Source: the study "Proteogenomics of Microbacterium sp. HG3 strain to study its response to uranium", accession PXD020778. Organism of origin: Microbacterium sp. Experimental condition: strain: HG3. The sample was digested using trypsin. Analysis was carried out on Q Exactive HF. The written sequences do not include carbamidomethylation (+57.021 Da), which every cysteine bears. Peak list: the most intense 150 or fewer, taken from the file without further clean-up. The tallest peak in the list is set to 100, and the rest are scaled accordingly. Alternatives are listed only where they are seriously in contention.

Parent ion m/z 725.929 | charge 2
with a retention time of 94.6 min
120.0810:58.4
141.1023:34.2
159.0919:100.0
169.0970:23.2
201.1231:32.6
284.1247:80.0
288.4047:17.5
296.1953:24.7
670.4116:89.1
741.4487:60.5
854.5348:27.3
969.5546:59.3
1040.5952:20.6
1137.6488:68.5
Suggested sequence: ISLPADLAPLVVDK - almost certain
Modified residues: none; Intensity explained: 75%; Bonds covered: 7 of 13; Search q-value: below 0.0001; Order not fixed by the main ion series: I1-S2, P9-K14
Fragment annotation:
141.1023  internal PA-28
169.0970  internal PA
201.1231  b2
284.1247  internal PAD
296.1953  b3-18
670.4116  y6
741.4487  y7
854.5348  y8
969.5546  y9
1040.5952  y10
1137.6488  y11